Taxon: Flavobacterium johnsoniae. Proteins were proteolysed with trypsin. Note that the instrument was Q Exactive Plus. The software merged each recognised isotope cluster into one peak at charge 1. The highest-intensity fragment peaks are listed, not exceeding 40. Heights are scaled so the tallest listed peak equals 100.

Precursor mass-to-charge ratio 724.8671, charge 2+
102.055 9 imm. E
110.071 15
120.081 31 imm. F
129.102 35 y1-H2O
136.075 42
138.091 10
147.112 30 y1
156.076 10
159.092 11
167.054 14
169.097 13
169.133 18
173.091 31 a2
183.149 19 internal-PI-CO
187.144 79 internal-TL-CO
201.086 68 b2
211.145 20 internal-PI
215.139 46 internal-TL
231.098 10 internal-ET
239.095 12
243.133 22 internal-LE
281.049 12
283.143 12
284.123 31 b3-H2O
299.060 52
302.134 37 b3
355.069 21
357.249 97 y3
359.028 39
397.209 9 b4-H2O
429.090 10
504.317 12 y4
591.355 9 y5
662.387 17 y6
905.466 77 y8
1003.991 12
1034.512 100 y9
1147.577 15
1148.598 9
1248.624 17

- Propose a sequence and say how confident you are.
  AETLEDQASFPIK, probability 0.99